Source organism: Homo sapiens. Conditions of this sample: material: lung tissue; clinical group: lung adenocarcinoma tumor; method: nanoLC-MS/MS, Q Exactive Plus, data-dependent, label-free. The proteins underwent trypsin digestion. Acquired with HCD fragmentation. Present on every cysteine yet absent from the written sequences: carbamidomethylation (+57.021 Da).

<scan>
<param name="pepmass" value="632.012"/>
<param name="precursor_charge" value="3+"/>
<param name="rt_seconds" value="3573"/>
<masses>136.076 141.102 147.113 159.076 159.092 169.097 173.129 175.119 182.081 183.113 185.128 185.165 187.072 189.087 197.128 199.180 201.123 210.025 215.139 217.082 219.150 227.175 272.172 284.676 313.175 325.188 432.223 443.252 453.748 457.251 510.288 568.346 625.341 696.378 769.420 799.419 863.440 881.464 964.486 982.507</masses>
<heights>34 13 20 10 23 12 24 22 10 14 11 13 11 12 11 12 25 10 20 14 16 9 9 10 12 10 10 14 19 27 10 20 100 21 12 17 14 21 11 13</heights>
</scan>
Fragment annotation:
* 141.102 = int(AP-CO)
* 159.076 = int(TG)
* 169.097 = int(AP)
* 173.129 = a2
* 175.119 = y1
* 183.113 = b2-H2O
* 197.128 = int(LT-H2O)
* 201.123 = b2
* 215.139 = int(LT)
* 313.175 = y6++
* 443.252 = b4
* 457.251 = y4
* 625.341 = y6
* 696.378 = y7
* 881.464 = y9
* 982.507 = y10
Candidate peptides:
* VTELVQQLTGQAPAPGQR as its M+1 isotope 90%
Modified residues: none | Elemental formula: C81H137N25O27 | Monoisotopic mass: 1892.0116 Da | Observed mass: 1893.014 Da (M+1 peak) | Residues the ladder does not order: V1-T2, E3-L4, V5-L8, G10-Q11, P13-A14, P15-Q17